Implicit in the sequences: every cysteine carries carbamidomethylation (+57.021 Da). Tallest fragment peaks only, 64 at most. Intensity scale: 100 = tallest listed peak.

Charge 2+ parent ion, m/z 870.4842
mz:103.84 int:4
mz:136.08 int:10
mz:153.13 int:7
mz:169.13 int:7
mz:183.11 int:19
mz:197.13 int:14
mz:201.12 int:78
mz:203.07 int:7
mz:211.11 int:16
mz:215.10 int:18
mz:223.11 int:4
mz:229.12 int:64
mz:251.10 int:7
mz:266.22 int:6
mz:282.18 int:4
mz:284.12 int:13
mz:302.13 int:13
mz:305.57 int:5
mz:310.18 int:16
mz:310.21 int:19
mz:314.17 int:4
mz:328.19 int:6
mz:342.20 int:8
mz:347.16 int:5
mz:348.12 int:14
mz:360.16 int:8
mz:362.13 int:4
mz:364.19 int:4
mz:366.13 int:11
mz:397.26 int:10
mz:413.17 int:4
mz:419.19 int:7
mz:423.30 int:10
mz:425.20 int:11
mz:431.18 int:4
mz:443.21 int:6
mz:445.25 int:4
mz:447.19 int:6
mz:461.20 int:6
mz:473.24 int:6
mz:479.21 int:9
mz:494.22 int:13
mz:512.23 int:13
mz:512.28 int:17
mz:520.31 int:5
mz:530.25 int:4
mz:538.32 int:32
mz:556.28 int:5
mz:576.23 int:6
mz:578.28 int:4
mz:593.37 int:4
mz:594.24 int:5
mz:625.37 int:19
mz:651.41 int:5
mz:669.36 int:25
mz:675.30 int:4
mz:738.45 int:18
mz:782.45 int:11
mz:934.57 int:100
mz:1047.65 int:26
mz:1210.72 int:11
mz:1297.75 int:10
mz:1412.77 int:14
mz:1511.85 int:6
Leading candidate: EVVDSYLPVILDMIK[Label:13C(6)] (prob. 0.99)
Modifications: a heavy SILAC label on K15; Chemical formula: C74[13C]6H132N16O24S; Precursor error: +0.9 ppm; Matched intensity: 84%; Bond coverage: 12 of 14; Protein: Prosaposin (Psap, Q61207); Residues: 108-122; Protein's organism: Mus musculus; Measured neutral mass: 1738.954 Da; Order not fixed by the main ion series: E1-V2, P8-V9
Fragment annotation: 136.08 imm Y; 153.13 y1; 169.13 int. PV-CO; 197.13 int. PV; 201.12 a2; 203.07 int. DS; 211.11 b2-H2O; 215.10 int. VD; 223.11 int. SY-CO; 229.12 b2; 251.10 int. SY; 266.22 y2; 284.12 int. VDS-H2O; 302.13 int. VDS; 310.18 b3-H2O; 310.21 int. LPV; 314.17 int. VVD; 328.19 b3; 342.20 int. ILD; 348.12 int. DSY-H2O; 360.16 int. LDM; 364.19 int. SYL; 366.13 int. DSY; 397.26 y3; 423.30 int. LPVI; 425.20 b4-H2O; 443.21 b4; 473.24 int. ILDM; 479.21 int. DSYL; 512.23 b5-H2O; 512.28 y4; 530.25 b5; 538.32 int. PVILD; 625.37 y5; 669.36 int. PVILDM; 675.30 b6-H2O; 738.45 y6; 934.57 y8; 1047.65 y9; 1210.72 y10; 1297.75 y11; 1412.77 y12; 1511.85 y13

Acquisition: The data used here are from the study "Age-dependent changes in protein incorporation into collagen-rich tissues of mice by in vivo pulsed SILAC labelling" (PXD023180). The sample was taken from Mus musculus. Conditions of this sample: treatment: pulsed SILAC heavy lysine diet. Protease for the digest: trypsin. MS2 fragmentation method: HCD.